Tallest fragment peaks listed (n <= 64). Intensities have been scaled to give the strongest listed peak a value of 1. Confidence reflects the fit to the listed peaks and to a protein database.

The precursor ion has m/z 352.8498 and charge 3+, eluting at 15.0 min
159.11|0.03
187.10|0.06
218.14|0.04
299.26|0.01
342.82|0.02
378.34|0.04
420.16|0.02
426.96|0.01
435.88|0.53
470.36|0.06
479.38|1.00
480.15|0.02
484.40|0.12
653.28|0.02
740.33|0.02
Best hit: VSDASHIEAK (low); VSDASHLEAK (low)
Neutral mass: 1055.528 Da
Fragment matches (top candidate):
y(9)^2: 479.38
y(8)^2: 435.88
b(2): 187.10
y(9)-H2O^2: 470.36
y(7)^2: 378.34
y(2): 218.14
a(2): 159.11

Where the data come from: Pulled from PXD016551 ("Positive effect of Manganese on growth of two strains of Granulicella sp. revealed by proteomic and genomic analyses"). The sample is from Granulicella sp. Sample conditions: strain: WH15; genome: CP042596; material: cells (cytosolic protein extract); time: day 4 of growth; medium: PSYL5 medium. Protease used: trypsin. Mass spectrometer LTQ Orbitrap Velos, fragmentation CID. Fragments were measured at unit resolution, so match them within 0.5 m/z.